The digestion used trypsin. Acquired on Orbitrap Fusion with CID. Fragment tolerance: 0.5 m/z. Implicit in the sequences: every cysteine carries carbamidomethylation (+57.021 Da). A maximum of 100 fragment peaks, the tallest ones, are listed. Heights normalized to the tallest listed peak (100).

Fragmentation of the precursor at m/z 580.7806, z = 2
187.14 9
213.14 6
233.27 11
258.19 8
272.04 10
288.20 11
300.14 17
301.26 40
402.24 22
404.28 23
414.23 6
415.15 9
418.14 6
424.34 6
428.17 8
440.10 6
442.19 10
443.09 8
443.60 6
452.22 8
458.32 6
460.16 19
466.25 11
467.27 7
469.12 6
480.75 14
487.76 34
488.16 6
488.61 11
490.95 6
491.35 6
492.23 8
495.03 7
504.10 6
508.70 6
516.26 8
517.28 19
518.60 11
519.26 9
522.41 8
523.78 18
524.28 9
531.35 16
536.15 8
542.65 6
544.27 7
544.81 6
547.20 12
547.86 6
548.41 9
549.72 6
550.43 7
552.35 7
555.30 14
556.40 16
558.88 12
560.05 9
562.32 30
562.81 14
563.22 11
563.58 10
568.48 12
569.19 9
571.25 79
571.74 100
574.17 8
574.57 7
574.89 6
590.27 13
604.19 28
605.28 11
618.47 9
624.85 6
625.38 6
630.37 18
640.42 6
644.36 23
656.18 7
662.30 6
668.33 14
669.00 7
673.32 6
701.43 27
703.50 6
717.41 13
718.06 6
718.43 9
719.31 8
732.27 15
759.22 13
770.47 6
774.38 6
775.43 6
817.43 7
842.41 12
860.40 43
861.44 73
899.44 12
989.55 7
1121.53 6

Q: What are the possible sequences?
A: DAICALDTPGK
Probability correct: 0.99

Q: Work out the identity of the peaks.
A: b2 = 187.14; b3 = 300.14; y3 = 301.26; y4 = 402.24; b4-H2O = 442.19; b4 = 460.16; y9^2+ = 487.76; y5 = 517.28; b5 = 531.35; parent-H2O^2+ = 571.74; y6 = 630.37; b6 = 644.36; y7 = 701.43; b7 = 759.22; b8-H2O = 842.41; b8 = 860.40; y8 = 861.44

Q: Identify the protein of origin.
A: NAD(P)(+)--arginine ADP-ribosyltransferase (AB1Y20_023064, A0AB34JG02), residues 107 to 117.